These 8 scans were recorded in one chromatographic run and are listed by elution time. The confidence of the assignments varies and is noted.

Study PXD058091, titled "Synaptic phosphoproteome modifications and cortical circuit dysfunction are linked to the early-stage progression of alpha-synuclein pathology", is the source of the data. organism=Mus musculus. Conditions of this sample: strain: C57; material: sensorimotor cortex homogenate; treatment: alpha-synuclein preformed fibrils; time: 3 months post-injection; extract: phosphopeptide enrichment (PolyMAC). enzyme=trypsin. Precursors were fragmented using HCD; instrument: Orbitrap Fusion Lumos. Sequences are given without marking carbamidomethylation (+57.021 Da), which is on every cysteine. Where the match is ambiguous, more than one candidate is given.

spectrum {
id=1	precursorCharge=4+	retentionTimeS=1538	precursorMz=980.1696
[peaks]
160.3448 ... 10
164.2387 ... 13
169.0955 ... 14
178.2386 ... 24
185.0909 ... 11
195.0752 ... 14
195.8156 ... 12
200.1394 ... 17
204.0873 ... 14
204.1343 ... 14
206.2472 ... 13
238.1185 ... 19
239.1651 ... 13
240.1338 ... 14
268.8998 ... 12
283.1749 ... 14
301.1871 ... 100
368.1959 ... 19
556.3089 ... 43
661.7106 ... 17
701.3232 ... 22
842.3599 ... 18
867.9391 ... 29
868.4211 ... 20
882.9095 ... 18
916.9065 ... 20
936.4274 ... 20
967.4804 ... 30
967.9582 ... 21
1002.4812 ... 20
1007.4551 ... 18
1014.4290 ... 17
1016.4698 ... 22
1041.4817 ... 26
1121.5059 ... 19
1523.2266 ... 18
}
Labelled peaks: y2 +GK 204.1343, y3 +P 301.1871, y6 +PSA 556.3089, y17^2 916.9065, b2 +AK 200.1394, b10 1041.4817, y3-H2O 283.1749, y19-NH3^2 1007.4551, y22-H3PO4^2 1121.5059, internal PAA 240.1338, internal PAAQ 368.1959
Leading candidate: AKPAAQSEEETATS[+79.9663]PAAS[+79.9663]PTPQSAERS[+79.9663]PSQEPSAPGK
Reliability: 15%
Also possible: AKPAAQSEEETATSPAAS[+79.9663]PT[+79.9663]PQSAERS[+79.9663]PSQEPSAPGK (5%); AKPAAQSEEETATS[+79.9663]PAASPT[+79.9663]PQSAERS[+79.9663]PSQEPSAPGK (5%)

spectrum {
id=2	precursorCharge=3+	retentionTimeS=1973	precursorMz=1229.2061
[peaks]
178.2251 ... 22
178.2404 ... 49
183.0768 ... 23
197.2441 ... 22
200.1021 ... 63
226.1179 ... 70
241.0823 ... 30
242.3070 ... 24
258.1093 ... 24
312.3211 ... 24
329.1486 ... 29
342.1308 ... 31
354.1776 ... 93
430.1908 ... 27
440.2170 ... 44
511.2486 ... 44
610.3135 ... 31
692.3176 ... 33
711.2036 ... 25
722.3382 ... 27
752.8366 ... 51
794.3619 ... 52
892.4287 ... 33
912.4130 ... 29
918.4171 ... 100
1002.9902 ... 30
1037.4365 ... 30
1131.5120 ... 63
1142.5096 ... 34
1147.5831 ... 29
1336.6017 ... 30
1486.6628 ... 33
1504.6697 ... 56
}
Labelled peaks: y6 692.3176, y8 +PE 918.4171, y10 +SH 1142.5096, y12 +GH 1336.6017, y14 +PA 1504.6697, y14^2 752.8366, b2 +AQ 200.1021, b3 +E 329.1486, b8 912.4130, y14-H2O 1486.6628, y15-H3PO4^2 794.3619, y17-H3PO4^2 892.4287, b2-NH3 183.0768, internal PQ 226.1179, internal QE 258.1093, internal PQQ 354.1776, internal PEAAA 440.2170, internal PEAAAA 511.2486
Leading candidate: AQEETPQQPEAAAAVTT[+79.9663]PVT[+79.9663]PAGHSHPETNSNEK at M+1
Reliability: 65%
Also possible: AQEETPQQPEAAAAVT[+79.9663]TPVT[+79.9663]PAGHSHPETNSNEK at M+1 (20%)

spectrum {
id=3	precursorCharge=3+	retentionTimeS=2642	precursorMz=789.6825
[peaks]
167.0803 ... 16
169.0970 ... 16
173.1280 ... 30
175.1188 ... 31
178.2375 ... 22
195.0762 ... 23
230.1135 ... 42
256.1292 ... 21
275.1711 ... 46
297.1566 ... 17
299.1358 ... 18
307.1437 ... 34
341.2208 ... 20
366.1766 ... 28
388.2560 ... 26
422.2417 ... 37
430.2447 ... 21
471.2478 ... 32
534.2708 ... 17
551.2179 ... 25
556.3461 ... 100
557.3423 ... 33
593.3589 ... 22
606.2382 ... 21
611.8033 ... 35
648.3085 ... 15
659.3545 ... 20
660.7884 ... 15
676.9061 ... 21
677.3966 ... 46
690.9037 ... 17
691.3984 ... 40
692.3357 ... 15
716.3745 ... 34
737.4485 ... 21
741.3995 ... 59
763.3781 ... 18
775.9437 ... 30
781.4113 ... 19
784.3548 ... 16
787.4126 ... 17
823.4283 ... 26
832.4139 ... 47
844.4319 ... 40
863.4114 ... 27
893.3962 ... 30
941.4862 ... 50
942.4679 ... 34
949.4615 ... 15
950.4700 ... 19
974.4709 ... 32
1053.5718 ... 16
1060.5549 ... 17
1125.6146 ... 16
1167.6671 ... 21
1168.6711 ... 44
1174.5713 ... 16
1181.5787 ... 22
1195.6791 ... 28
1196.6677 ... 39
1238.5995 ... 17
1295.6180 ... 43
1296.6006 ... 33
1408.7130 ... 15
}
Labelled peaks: y3 +GAK 275.1711, y4 +L 388.2560, y6 +PA 556.3461, y7 +C 716.3745, y8 +A 787.4126, y9 +G 844.4319, y10 +P 941.4862, y10^2 471.2478, b7 606.2382, y12-H3PO4^2 534.2708, y14-H3PO4 1181.5787, y15-H3PO4 1238.5995, y16-H3PO4 1295.6180, y16-H3PO4^2 648.3085, y17-H3PO4 1408.7130, y20-H3PO4^2 832.4139, internal PSA 256.1292
Leading candidate: SSSSGAEPSALGGGGGS[+79.9663]PGACPALGAK
Reliability: 99%

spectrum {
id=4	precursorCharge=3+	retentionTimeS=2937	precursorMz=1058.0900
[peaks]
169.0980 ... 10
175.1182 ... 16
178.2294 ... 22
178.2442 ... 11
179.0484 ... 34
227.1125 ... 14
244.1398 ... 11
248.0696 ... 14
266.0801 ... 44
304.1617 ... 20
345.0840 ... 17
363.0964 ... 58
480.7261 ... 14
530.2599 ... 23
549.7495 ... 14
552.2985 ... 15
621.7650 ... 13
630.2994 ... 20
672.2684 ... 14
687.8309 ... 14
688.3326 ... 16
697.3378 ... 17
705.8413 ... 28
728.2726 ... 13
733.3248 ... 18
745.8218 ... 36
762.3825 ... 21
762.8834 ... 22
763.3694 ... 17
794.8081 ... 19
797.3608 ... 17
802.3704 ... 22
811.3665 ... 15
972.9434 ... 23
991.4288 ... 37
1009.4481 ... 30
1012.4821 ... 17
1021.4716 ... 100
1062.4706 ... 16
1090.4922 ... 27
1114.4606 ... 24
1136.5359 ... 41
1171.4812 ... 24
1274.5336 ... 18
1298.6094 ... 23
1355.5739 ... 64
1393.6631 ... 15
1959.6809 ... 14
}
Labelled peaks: y1 +C 179.0484, y2 +S 266.0801, y10 1114.4606, y11 +G 1171.4812, y13 +PS 1355.5739, b2 +SR 244.1398, b23^2 1274.5336, y2-H2O 248.0696, b2-NH3 227.1125, b6-H3PO4 763.3694
Leading candidate: SRS[+79.9663]RT[+79.9663]LS[+79.9663]QSSESGTLPSGPPGHTMEVSC
Reliability: 10%
Also possible: SRS[+79.9663]RT[+79.9663]LSQS[+79.9663]SESGTLPSGPPGHTMEVSC (10%); SRS[+79.9663]RTLS[+79.9663]QS[+79.9663]SESGTLPSGPPGHTMEVSC (10%); SRSRTLS[+79.9663]QS[+79.9663]SESGT[+79.9663]LPSGPPGHTMEVSC (10%)

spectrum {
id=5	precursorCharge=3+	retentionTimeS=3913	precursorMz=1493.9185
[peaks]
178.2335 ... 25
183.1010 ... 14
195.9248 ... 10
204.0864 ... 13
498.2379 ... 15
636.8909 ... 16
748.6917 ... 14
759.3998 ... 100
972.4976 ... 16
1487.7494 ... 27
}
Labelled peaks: -
Leading candidate: no reliable match

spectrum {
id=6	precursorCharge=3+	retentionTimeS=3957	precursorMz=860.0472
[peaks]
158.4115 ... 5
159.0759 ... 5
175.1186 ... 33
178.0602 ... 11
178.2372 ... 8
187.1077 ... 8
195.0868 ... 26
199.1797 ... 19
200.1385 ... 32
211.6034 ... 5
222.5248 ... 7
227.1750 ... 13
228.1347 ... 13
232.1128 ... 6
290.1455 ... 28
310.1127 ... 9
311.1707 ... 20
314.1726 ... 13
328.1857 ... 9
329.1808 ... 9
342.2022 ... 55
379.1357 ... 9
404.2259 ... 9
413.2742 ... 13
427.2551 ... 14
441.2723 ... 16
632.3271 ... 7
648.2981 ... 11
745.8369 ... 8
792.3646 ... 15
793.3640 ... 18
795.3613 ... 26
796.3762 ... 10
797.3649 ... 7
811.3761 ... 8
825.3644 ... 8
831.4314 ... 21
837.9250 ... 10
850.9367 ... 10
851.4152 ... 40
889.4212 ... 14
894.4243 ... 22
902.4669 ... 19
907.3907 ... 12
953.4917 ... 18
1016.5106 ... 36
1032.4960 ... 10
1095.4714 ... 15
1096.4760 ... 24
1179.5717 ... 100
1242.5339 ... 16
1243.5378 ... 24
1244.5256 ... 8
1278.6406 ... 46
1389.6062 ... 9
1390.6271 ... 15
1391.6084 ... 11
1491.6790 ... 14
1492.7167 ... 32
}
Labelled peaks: y1 +R 175.1186, y2 +D 290.1455, y6 648.2981, y7 +F 795.3613, y8 +V 894.4243, b2 +GH 195.0868, b3 +D 310.1127, b8 792.3646, b4-H2O 379.1357, b15-H3PO4^2 793.3640
Leading candidate: GHDSPINAICVNS[+79.9663]THVFTAADDR at M+1
Reliability: 50%
Also possible: GHDSPINAICVNST[+79.9663]HVFTAADDR at M+1 (30%); GHDS[+79.9663]PINAICVNSTHVFTAADDR at M+1 (10%)

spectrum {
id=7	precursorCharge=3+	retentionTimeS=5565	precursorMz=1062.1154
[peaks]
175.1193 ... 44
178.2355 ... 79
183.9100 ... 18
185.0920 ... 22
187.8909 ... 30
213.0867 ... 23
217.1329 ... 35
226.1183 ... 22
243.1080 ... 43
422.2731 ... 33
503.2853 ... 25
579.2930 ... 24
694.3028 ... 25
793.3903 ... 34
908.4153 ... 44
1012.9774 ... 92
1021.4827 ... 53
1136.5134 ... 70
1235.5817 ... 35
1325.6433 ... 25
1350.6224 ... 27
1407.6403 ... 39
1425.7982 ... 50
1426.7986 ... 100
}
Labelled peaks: y1 +R 175.1193, y5 579.2930, y6 +D 694.3028, y7 +V 793.3903, y8 +D 908.4153, y9 +L 1021.4827, y10 +D 1136.5134, y11 +V 1235.5817, y12 +D 1350.6224, y13 +G 1407.6403, b4-H3PO4 422.2731, internal PD-CO 185.0920, internal PD 213.0867
Leading candidate: KPIT[+79.9663]PDLLMT[+79.9663]PS[+79.9663]DQGDVDLDVDFAADR
Reliability: 75%

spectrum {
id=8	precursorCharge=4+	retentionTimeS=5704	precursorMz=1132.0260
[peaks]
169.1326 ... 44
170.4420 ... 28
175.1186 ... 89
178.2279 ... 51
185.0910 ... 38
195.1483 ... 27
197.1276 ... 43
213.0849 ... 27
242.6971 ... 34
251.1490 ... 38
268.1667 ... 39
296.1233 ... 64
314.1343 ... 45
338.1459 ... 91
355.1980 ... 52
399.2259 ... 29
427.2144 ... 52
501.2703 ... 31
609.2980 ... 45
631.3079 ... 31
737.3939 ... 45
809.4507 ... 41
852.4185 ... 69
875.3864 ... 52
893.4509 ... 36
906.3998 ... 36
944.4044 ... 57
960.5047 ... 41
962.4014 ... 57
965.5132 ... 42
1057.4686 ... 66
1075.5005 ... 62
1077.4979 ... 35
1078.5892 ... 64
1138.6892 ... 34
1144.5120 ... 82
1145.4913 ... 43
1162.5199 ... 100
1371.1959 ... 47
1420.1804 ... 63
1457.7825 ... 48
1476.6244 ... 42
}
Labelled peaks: y1 +R 175.1186, y5 609.2980, y6 +K 737.3939, y7 +D 852.4185, y8 +I 965.5132, y9 +I 1078.5892, b3 +AEH 338.1459, b8 962.4014, b9 +L 1075.5005, b10 +S 1162.5199, b8-H2O 944.4044, b9-H2O 1057.4686, b10-H2O 1144.5120, internal PV-CO 169.1326, internal SP 185.0910, internal PV 197.1276, internal HI 251.1490, internal PVA 268.1667, internal PSE-H2O 296.1233, internal PSE 314.1343, internal PVAS 355.1980
Leading candidate: AEHICTYSLSPSELPVASVEKDS[+79.9663]PES[+79.9663]PFEVIIDKATFDR at M+1
Reliability: 35%
Also possible: AEHICTYSLSPS[+79.9663]ELPVASVEKDSPES[+79.9663]PFEVIIDKATFDR at M+1 (15%); AEHICTYSLSPSELPVAS[+79.9663]VEKDSPES[+79.9663]PFEVIIDKATFDR at M+1 (15%); AEHICTYSLSPS[+79.9663]ELPVASVEKDS[+79.9663]PESPFEVIIDKATFDR at M+1 (10%)